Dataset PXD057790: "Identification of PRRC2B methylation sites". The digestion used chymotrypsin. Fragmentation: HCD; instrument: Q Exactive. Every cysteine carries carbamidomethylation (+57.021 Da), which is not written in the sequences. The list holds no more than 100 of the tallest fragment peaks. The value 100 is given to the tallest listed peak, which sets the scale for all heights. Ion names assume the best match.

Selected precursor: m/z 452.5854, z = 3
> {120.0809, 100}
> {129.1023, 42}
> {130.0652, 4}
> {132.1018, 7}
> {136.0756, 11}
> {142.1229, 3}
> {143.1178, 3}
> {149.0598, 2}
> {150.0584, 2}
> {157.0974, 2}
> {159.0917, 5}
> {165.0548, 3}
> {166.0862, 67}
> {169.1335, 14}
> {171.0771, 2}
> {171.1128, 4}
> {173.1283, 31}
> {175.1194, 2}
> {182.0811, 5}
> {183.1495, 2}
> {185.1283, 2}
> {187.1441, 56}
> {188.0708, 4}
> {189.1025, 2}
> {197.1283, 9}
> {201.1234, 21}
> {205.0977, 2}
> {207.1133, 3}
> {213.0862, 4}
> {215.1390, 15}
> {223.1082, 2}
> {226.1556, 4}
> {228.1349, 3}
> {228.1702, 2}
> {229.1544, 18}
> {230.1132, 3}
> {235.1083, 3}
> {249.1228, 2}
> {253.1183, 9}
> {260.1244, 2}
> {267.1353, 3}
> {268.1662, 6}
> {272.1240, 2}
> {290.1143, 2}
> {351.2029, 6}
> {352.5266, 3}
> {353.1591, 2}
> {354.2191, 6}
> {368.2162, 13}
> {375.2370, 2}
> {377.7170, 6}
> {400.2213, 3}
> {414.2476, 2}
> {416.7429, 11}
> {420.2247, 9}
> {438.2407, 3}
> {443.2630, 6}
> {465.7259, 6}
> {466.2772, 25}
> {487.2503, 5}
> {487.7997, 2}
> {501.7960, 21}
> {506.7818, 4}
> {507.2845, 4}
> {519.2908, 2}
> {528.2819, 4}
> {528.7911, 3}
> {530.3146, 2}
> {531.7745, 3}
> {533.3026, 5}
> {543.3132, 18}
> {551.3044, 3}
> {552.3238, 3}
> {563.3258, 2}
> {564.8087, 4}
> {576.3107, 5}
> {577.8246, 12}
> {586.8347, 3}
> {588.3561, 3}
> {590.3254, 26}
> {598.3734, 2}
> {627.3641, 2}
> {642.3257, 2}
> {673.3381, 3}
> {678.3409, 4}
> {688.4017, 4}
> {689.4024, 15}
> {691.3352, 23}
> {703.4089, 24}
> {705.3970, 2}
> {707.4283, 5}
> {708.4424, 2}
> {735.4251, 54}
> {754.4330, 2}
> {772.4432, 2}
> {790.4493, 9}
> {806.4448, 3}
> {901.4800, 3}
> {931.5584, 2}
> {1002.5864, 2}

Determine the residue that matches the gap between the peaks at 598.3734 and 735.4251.
Gap 137.0517: histidine (H), residue mass 137.0589.

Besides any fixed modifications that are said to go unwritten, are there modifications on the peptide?
The answer is no.

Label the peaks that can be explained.
y(1)	166.0862
y(2)	253.1183
y(10)^2+	564.8087
b(2)	228.1349
b(5)	598.3734
b(6)	735.4251
b(6)^2+	368.2162
b(7)^2+	416.7429
b(8)^2+	466.2772
b(9)	1002.5864
b(9)^2+	501.7960
b(10)^2+	552.3238
y(2)-18	235.1083
b(10)-18^2+	543.3132
b(11)-18^2+	586.8347
a(6)	707.4283
int ATS	260.1244
int PVA	268.1662
F immonium	120.0809

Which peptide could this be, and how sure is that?
1) LNIRTHPVATSF: firm, 99%